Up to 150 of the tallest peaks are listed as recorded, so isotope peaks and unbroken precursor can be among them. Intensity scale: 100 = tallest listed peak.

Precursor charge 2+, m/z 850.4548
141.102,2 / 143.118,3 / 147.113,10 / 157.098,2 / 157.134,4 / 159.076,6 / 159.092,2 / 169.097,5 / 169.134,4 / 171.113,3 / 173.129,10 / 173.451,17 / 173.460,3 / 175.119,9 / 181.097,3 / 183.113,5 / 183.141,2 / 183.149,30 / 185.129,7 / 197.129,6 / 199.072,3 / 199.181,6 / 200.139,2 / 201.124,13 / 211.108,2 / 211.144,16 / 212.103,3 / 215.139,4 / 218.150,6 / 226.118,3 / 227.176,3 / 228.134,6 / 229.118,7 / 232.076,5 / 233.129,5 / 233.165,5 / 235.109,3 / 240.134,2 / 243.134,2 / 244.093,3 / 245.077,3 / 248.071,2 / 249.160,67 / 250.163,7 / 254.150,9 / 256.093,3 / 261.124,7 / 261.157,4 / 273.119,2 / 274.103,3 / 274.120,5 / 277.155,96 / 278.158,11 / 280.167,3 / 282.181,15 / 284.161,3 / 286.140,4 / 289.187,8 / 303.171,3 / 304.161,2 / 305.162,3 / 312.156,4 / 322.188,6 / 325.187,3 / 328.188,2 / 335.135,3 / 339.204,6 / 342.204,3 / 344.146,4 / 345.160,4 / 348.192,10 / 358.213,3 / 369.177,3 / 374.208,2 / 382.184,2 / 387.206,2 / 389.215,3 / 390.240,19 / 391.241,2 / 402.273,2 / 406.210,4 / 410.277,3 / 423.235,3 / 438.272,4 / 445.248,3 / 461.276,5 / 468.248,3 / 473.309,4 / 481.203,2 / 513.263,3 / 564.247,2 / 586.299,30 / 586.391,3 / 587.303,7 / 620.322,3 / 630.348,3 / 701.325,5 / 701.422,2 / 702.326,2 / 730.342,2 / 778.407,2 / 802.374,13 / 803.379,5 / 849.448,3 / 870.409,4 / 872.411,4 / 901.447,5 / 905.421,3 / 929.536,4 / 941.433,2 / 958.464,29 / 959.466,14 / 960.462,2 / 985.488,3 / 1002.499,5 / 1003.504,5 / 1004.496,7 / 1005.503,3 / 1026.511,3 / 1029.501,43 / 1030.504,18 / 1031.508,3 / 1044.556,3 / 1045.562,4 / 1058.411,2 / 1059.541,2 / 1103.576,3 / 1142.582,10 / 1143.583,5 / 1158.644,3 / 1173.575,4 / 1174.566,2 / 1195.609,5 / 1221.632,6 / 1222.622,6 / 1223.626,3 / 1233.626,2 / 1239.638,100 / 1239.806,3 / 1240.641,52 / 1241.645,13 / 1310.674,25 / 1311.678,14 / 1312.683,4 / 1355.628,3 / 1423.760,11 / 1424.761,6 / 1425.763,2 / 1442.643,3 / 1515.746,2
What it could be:
#1 IYIAPIAGVTDYTFR, probability 0.99
Bond coverage: 13 of 14 | Protein: tRNA-dihydrouridine synthase (nifR, D5RBP9) | Organism: Fusobacterium nucleatum | Measured neutral mass: 1698.895 Da
Ion assignments: 141.102 (int. AP-28); 157.098 (int. GV); 157.134 (int. IA-28); 169.097 (int. AP); 173.129 (int. VT-28); 175.119 (y1); 183.113 (int. VT-18); 183.149 (int. PI-28); 185.129 (int. IA); 201.124 (int. VT); 211.144 (int. PI); 228.134 (int. AGV); 249.160 (a2); 250.163 (a2 iso1); 277.155 (b2); 278.158 (b2 iso1); 282.181 (int. IAP); 305.162 (y2-17); 322.188 (y2); 339.204 (int. PIAG); 348.192 (int. YIA); 390.240 (b3); 391.241 (b3 iso1); 406.210 (y3-17); 423.235 (y3); 438.272 (int. PIAGV); 445.248 (int. YIAP); 461.276 (b4); 586.299 (y4); 587.303 (y4 iso1); 620.322 (y11^2); 701.325 (y5); 702.326 (y5 iso1); 802.374 (y6); 803.379 (y6 iso1); 901.447 (y7); 941.433 (y8-17); 958.464 (y8); 959.466 (y8 iso1); 960.462 (y8 iso2); 1029.501 (y9); 1030.504 (y9 iso1); 1031.508 (y9 iso2); 1142.582 (y10); 1143.583 (y10 iso1); 1221.632 (y11-18); 1222.622 (y11-17); 1223.626 (y11-17 iso1); 1239.638 (y11); 1240.641 (y11 iso1); 1241.645 (y11 iso2); 1310.674 (y12); 1311.678 (y12 iso1); 1312.683 (y12 iso2); 1423.760 (y13); 1424.761 (y13 iso1); 1425.763 (y13 iso2)

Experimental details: In terms of species, the sample is from Fusobacterium nucleatum subsp. nucleatum ATCC 23726. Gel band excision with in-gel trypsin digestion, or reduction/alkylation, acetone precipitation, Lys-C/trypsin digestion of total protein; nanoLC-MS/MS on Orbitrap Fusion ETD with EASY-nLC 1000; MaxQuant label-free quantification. Conditions of this sample: strain: ATCC 23726; material: cells; genome: NZ_CP028109.1. Protease for the digest: trypsin. Recorded with HCD fragmentation (instrument: Orbitrap Fusion).